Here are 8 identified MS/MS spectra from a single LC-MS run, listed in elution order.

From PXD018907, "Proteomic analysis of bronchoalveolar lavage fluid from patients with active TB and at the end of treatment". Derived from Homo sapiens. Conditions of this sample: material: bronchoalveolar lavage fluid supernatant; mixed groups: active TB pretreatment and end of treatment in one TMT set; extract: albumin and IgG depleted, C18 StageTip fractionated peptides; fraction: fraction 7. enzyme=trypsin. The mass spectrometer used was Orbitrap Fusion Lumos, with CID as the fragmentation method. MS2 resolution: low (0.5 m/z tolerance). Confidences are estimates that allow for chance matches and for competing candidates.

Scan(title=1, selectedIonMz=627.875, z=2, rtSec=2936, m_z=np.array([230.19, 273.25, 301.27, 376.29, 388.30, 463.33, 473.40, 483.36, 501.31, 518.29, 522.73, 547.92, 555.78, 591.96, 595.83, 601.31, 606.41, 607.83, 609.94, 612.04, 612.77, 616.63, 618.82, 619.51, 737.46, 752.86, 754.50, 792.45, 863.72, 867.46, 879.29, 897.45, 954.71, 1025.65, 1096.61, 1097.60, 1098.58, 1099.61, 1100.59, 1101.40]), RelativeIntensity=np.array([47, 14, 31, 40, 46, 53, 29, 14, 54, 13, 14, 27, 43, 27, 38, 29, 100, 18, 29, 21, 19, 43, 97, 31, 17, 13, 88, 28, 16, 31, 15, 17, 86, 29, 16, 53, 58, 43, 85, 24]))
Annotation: a1 at 273.25; b1 at 301.27; y1 at 376.29; b2 at 388.30; y2 at 463.33; a3 at 473.40; b3-H2O at 483.36; b3 at 501.31; p-H2O++ at 618.82; y4-NH3 at 737.46; y4 at 754.50; b5 at 792.45; y5 at 867.46; y6 at 954.71
Putative peptide: (tmt)-ASIQYSK(tmt) (highly likely, 95%)
Precursor neutral mass: 1253.735 Da | Stretches of unproven order: Q4-Y5

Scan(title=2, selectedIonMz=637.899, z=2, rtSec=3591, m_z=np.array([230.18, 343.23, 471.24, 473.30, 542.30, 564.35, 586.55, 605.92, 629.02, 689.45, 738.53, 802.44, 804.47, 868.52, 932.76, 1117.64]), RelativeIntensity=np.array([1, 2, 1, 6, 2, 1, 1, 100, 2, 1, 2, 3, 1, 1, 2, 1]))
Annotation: b1 at 343.23; b2 at 471.24; y2 at 473.30; b3 at 542.30; p-H2O++ at 629.02; b4 at 689.45; b5 at 802.44
Putative peptide: (tmt)-IQAM(ox)IPK(tmt) (highly likely, 90%)
Precursor neutral mass: 1273.783 Da | Stretches of unproven order: P6-K7

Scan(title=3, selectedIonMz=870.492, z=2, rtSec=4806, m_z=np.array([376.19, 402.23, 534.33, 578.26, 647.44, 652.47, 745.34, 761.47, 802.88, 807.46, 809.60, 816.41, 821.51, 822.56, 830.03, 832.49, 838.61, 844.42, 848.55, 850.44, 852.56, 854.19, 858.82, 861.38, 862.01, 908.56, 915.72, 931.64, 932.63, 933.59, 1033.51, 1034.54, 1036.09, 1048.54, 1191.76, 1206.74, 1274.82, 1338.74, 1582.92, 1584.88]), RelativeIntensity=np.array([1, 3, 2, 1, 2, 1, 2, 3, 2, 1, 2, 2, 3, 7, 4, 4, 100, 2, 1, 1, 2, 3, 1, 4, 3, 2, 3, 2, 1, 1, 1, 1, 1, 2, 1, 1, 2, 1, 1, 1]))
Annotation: b2 at 402.23; y3 at 534.33; y4 at 647.44; y5 at 761.47; y6 at 832.49; p-H2O++ at 861.38; b6 at 908.56; y7 at 931.64; y7 iso1 at 932.63
Putative peptide: (tmt)-GDM(ox)FLVANLGTK(tmt) (highly likely, 90%)
Precursor neutral mass: 1738.969 Da | Stretches of unproven order: G1-D2, M3-L5, G10-K12

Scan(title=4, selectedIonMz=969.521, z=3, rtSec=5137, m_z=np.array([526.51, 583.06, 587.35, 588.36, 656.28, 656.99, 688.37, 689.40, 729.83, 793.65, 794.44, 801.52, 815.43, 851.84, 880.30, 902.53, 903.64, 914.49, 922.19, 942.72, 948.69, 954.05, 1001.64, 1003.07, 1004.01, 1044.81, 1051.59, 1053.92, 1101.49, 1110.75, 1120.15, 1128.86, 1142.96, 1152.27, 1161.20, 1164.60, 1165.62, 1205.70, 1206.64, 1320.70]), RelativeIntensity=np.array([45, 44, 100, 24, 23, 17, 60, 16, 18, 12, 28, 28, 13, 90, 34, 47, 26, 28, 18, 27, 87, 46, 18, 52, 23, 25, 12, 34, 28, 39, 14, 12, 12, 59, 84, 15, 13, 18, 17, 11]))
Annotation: b8++ at 526.51; b9++ at 583.06; y3 at 587.35; y3 iso1 at 588.36; b10++ at 656.28; y4 at 688.37; y4 iso1 at 689.40; b11++ at 729.83; y5 at 801.52; b6 at 815.43; b13++ at 851.84; b14++ at 880.30; y6 at 902.53; y6 iso1 at 903.64; b7 at 914.49; y7 at 1001.64; b16++ at 1003.07; b8 at 1051.59; b17++ at 1053.92; y17++ at 1110.75; b9 at 1164.60; b9 iso1 at 1165.62; y9 at 1205.70; y9 iso1 at 1206.64; y10 at 1320.70
Putative peptide: (tmt)-TEAVGQVHIFFQDGM(ox)VTLTPNK(tmt) (almost certain, 99%)
Precursor neutral mass: 2905.541 Da | Stretches of unproven order: T1-G5, P20-K22

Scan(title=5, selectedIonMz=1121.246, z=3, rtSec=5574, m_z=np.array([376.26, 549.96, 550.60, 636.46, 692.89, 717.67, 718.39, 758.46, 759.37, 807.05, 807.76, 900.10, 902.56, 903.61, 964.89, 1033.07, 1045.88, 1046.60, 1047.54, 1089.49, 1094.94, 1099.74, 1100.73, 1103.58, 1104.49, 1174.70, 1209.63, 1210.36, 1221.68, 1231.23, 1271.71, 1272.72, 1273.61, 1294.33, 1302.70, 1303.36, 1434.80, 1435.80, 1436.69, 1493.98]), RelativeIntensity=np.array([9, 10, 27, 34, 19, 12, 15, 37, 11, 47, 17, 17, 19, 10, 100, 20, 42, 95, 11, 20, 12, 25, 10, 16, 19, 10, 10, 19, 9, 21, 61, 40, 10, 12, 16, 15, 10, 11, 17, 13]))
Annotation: y1 at 376.26; b5++ at 550.60; y11++ at 636.46; b8++ at 692.89; y5 at 758.46; y5 iso1 at 759.37; b10++ at 807.05; b11++ at 900.10; y7 at 902.56; y7 iso1 at 903.61; b12++ at 964.89; b13++ at 1045.88; b5 at 1099.74; b5 iso1 at 1100.73; y18++ at 1103.58; y10 at 1174.70; b17-H2O++ at 1221.68; y11 at 1271.71; y11 iso1 at 1272.72; b19++ at 1302.70; y12 at 1434.80; b22++ at 1436.69; b23++ at 1493.98
Putative peptide: (tmt)-K(tmt)YSFDGLDLDWEYPGSQGSPAVDK(tmt) (almost certain, 99%)
Precursor neutral mass: 3360.716 Da | Stretches of unproven order: K1-D5, L7-D8, L9-D10, G15-Q17, G18-S19, P20-V22

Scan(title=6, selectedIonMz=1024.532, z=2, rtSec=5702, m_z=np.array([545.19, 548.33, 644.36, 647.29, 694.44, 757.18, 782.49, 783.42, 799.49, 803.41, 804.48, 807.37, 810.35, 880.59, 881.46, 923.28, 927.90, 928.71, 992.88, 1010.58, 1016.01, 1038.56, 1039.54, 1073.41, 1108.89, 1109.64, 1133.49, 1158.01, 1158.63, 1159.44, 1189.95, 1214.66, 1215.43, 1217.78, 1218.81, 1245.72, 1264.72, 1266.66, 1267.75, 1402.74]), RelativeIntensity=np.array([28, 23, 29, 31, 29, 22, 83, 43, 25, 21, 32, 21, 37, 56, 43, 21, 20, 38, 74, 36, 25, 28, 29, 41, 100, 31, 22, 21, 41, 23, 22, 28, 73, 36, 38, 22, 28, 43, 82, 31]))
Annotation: b3 at 548.33; b4 at 647.29; y4 at 782.49; y4 iso1 at 783.42; b5 at 810.35; y6 at 1010.58; b7 at 1038.56; b9 at 1266.66
Putative peptide: (tmt)-SAC(cam)VYLDLDGYWK(tmt) (almost certain, 99%)
Precursor neutral mass: 2047.049 Da | Stretches of unproven order: S1-C3, L6-D7, L8-D9, G10-K13

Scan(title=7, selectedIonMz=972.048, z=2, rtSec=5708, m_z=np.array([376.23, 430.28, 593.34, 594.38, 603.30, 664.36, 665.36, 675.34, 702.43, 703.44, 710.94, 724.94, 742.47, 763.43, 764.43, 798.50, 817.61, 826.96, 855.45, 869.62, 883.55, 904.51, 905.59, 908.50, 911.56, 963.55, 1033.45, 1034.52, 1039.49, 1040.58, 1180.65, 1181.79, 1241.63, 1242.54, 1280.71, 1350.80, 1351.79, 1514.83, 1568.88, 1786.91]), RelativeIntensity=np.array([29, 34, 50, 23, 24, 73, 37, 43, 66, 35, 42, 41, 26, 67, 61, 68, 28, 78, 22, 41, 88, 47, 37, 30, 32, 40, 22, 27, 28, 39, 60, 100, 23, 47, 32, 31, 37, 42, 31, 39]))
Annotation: y1 at 376.23; b2 at 430.28; b3 at 593.34; b3 iso1 at 594.38; y3 at 603.30; b4 at 664.36; b4 iso1 at 665.36; y4 at 702.43; y4 iso1 at 703.44; b5 at 763.43; y5 at 817.61; y6 at 904.51; y7 at 1033.45; b7 at 1039.49; y8 at 1180.65; b9 at 1241.63; y10 at 1350.80
Putative peptide: (tmt)-SIYAVFESDVNLK(tmt) (almost certain, 99%)
Precursor neutral mass: 1942.081 Da | Stretches of unproven order: S1-I2, N11-L12

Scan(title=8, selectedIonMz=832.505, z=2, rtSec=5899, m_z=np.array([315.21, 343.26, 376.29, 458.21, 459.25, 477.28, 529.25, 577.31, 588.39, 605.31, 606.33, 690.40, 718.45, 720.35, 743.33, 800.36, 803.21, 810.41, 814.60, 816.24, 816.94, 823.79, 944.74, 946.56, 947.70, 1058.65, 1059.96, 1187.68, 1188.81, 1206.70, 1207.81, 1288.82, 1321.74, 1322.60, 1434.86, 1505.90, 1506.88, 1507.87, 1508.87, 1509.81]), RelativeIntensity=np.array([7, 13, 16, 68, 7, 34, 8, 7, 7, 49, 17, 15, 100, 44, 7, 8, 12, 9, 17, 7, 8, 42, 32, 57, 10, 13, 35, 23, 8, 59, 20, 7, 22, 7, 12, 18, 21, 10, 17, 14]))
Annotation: a1 at 315.21; b1 at 343.26; y1 at 376.29; b2 at 458.21; y2 at 477.28; a3 at 577.31; y3-H2O at 588.39; b3 at 605.31; y3 at 606.33; a4 at 690.40; b4 at 718.45; y4 at 720.35; p-H2O++ at 823.79; b6 at 944.74; y6 at 946.56; y6 iso1 at 947.70; b7 at 1058.65; b8 at 1187.68; y8 at 1206.70; y8 iso1 at 1207.81; b9 at 1288.82; y9 at 1321.74; y9 iso1 at 1322.60
Putative peptide: (tmt)-LDFIILNETK(tmt) (almost certain, 99%)
Precursor neutral mass: 1662.995 Da | Stretches of unproven order: none